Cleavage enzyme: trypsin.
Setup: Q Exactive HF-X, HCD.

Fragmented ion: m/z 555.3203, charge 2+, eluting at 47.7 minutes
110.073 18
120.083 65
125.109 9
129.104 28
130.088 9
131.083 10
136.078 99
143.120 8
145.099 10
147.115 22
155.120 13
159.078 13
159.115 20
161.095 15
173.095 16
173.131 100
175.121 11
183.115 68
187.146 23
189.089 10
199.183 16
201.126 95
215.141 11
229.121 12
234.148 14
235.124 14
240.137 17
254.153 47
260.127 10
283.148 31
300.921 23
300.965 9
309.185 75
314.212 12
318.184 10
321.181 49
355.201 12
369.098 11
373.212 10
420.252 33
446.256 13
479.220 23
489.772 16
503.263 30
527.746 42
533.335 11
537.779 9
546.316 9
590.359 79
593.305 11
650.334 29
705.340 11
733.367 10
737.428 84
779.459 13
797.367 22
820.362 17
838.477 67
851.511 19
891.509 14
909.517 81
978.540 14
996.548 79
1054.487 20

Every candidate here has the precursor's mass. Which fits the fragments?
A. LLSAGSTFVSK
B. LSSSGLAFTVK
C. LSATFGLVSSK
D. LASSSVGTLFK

C. The b and y ions that match come to 4 for A, 4 for B, 12 for C and 3 for D.

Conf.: 0.99
What each peak is: 147.115 y1 | 234.148 y2 | 321.181 y3 | 420.252 y4 | 533.335 y5 | 590.359 y6 | 737.428 y7 | 838.477 y8 | 909.517 y9 | 996.548 y10 | 201.126 b2 | 373.212 b4 | 129.104 y1-H2O | 130.088 y1-NH3 | 891.509 y9-H2O | 446.256 y9-H2O²⁺ | 978.540 y10-H2O | 489.772 y10-H2O²⁺ | 183.115 b2-H2O | 254.153 b3-H2O | 355.201 b4-H2O | 173.131 a2 | 546.316 precursor-H2O²⁺ | 131.083 internal SA-CO | 145.099 internal AT-CO | 159.078 internal SA | 173.095 internal AT | 260.127 internal SAT | 318.184 internal FGL | 120.083 imm(F)